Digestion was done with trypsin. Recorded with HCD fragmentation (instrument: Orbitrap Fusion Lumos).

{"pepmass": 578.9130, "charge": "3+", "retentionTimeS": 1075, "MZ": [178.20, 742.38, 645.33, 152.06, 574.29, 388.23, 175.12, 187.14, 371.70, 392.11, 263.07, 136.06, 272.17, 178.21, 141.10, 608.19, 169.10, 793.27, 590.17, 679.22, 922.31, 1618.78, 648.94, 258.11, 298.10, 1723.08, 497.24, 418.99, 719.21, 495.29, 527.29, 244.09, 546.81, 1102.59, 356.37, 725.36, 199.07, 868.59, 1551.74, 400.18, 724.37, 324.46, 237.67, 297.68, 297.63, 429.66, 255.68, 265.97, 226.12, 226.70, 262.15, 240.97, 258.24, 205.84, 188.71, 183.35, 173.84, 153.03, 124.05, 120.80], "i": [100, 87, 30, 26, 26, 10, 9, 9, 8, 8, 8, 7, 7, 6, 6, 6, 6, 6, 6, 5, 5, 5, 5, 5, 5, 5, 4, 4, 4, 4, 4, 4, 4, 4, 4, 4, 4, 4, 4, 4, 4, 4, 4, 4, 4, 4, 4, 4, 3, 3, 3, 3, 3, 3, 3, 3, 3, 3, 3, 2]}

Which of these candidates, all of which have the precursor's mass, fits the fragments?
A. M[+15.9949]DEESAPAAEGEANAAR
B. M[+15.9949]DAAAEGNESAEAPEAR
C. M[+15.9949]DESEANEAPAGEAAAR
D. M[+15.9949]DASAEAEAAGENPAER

Choice C, M[+15.9949]DESEANEAPAGEAAAR.

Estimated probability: 0.99
Peak labels:
  141.10 AP-CO internal
  169.10 AP internal
  175.12 y1
  199.07 b2-CH4SO
  226.12 PAG internal
  244.09 NE internal
  258.11 AGE internal
  263.07 b2
  371.70 y8++
  388.23 y4
  392.11 b3
  497.24 PAGEAA internal
  574.29 y6
  590.17 b5-H2O
  608.19 b5
  645.33 y7
  679.22 b6
  724.37 y8-H2O
  725.36 y8-NH3
  742.38 y8
  793.27 b7
  922.31 b8